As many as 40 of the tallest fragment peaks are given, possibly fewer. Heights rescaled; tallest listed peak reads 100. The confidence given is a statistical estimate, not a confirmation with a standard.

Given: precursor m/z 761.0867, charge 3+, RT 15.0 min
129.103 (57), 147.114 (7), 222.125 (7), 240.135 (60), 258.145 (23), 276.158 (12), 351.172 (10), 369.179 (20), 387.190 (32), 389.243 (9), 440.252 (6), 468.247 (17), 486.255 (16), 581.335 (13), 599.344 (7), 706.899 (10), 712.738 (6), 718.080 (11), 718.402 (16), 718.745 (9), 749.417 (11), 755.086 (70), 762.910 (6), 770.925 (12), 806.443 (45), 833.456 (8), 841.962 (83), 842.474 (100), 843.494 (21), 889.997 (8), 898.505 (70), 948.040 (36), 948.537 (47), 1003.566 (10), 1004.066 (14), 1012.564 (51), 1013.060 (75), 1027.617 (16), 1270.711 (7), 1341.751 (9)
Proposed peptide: EKEVLAAQAANEGKPEKVIEK, probability 0.99
Modified residues: none
Chemical formula: C99H169N27O34
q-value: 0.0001
Fragment annotation:
ion	m/z
y1	147.114
y2	276.158
y3	389.243
y9	1027.617
y11	1270.711
y12	1341.751
y13++	706.899
y14++	770.925
y15++	806.443
y16++	841.962
y17++	898.505
y18++	948.040
y19++	1012.564
y20+++	718.080
b2	258.145
b3	387.190
b4	486.255
b5	599.344
b19++	1003.566
y1-H2O	129.103
y16-NH3++	833.456
y17-NH3++	889.997
b2-H2O	240.135
b3-H2O	369.179
b4-H2O	468.247
b5-H2O	581.335
precursor-H2O+++	755.086
y18++ isotope	948.537
b19++ isotope	1004.066
y19++ isotope	1013.060

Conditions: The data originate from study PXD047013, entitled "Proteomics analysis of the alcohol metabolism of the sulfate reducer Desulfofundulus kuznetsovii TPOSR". In terms of species, the sample is from Desulfofundulus sp. TPOSR. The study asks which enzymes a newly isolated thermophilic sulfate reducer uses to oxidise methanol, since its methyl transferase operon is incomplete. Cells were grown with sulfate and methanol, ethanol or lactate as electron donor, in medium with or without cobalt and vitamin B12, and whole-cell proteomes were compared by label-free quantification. Sample conditions: strain: TPOSR (DSM 110707); genome: GCF_011393055.1; material: cells; treatment: lactate (20 mM) as electron donor; time: mid-exponential phase. Proteins were digested with trypsin. Mass spectrometer Orbitrap Exploris 480, fragmentation HCD.